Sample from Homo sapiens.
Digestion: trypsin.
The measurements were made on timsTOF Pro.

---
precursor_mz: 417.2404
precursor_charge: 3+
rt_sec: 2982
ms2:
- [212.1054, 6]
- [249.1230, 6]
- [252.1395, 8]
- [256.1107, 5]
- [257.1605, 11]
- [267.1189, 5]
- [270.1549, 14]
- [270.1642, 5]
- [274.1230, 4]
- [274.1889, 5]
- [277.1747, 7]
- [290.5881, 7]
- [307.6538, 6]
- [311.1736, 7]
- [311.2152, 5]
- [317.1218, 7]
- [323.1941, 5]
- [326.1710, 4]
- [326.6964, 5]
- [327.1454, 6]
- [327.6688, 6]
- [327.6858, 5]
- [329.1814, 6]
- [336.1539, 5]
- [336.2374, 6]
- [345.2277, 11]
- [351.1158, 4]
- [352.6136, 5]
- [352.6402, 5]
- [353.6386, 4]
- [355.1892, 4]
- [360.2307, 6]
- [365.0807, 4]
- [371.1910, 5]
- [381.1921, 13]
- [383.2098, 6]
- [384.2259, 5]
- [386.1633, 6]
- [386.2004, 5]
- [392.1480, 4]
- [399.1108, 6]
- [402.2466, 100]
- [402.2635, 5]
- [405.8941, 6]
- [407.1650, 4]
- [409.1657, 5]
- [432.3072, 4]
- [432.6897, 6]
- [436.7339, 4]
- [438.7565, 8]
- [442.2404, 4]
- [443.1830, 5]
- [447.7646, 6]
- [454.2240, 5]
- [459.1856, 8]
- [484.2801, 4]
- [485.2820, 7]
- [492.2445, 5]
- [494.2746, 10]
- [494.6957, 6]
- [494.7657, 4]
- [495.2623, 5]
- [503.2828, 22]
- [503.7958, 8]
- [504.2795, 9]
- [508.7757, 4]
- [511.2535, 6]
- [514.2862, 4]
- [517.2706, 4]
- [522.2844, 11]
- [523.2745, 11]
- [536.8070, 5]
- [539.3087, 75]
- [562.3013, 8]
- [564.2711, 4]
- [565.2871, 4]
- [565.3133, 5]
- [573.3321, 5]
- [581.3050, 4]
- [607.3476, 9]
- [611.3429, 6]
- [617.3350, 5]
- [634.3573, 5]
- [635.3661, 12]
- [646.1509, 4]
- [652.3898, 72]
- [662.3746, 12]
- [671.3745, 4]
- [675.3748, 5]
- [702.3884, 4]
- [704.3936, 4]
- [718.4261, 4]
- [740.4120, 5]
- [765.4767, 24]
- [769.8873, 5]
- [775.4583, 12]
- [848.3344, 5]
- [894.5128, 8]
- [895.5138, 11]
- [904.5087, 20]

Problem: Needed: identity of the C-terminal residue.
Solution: The residue is arginine (R).

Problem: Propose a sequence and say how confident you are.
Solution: NLQEILHGAVR, very strong

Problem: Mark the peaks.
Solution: 402.25 is y4, 539.31 is y5, 652.39 is y6, 765.48 is y7, 503.28 is y9-17^2, 270.15 is y5^2, 635.37 is y6-17, 257.16 is y2-17, 345.23 is y3, 522.28 is y5-17, 438.76 is y8-18^2, 894.51 is y8, 447.76 is y8^2, 326.70 is y6^2, 274.19 is y2, 371.19 is int(LQE), 484.28 is int(LQEI)

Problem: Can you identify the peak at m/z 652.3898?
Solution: m/z 652.3898 is identified as y6, representing the last 6 residues (LHGAVR), charge 1+.

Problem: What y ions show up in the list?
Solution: y2, y3, y4, y5, y6, y7 and y8.

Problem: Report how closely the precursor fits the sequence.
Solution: Compared with the calculated m/z (417.2386), the error amounts to +4.4 ppm.